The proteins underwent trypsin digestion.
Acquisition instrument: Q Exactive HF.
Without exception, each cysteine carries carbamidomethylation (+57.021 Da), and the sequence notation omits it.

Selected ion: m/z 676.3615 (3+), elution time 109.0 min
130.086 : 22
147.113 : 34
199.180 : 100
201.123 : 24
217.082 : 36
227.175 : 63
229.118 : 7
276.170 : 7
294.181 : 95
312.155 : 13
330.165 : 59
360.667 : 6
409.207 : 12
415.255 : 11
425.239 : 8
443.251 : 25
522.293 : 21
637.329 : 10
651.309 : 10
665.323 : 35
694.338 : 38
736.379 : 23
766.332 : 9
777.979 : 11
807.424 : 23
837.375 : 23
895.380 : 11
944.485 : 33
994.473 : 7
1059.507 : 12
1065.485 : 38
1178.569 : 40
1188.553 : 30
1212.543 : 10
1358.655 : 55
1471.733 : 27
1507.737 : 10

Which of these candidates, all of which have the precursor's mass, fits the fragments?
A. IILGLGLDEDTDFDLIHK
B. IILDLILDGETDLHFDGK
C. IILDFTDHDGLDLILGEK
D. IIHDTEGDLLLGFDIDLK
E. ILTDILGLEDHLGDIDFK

E, ILTDILGLEDHLGDIDFK.

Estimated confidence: high, 99%
Peak labels: y1 at 147.113; y2 at 294.181; y3 at 409.207; y4 at 522.293; y5 at 637.329; y6 at 694.338; y7 at 807.424; y8 at 944.485; y9 at 1059.507; y10 at 1188.553; y12 at 1358.655; y13 at 1471.733; y13^2+ at 736.379; b2 at 227.175; b4 at 443.251; y1-17 at 130.086; y2-18 at 276.170; b4-18 at 425.239; a2 at 199.180; a4 at 415.255; internal DI-28 at 201.123; internal TD at 217.082; internal DI at 229.118; internal LTD-18 at 312.155; internal LTD at 330.165